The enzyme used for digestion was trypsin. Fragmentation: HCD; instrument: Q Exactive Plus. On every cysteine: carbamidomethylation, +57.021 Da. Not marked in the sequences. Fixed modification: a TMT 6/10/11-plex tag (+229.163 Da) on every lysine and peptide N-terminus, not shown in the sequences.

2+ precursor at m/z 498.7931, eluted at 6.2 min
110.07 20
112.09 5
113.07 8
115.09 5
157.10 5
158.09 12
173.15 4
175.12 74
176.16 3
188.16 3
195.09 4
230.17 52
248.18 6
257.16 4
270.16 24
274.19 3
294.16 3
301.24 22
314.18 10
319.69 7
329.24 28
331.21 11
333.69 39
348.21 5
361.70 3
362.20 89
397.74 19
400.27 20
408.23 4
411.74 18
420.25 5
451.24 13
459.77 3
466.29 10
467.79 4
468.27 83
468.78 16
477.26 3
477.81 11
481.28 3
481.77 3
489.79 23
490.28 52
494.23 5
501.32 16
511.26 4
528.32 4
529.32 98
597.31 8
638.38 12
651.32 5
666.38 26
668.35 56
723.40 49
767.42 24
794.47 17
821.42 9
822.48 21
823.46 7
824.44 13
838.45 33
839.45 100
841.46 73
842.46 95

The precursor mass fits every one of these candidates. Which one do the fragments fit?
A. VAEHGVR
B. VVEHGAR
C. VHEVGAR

A, sequence VAEHGVR. Matched b and y ions stand at 14 for A, 5 for B and 6 for C.

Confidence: 99%
What each peak is: imm H 110.07 | imm R-NH3 112.09 | internal GV 157.10 | y1-NH3 158.09 | y1 175.12 | internal HG 195.09 | cleaved tag 230.17 | y2-NH3 257.16 | y2 274.19 | internal HGV 294.16 | a1 301.24 | y3-NH3 314.18 | b1 329.24 | y3 331.21 | b4++ 333.69 | b5++ 362.20 | b2 400.27 | b6++ 411.74 | y4-NH3 451.24 | y4 468.27 | precursor-H2O++ 489.79 | precursor-NH3++ 490.28 | a3 501.32 | b3 529.32 | y5 597.31 | a4 638.38 | y6-NH3 651.32 | b4 666.38 | y6 668.35 | b5 723.40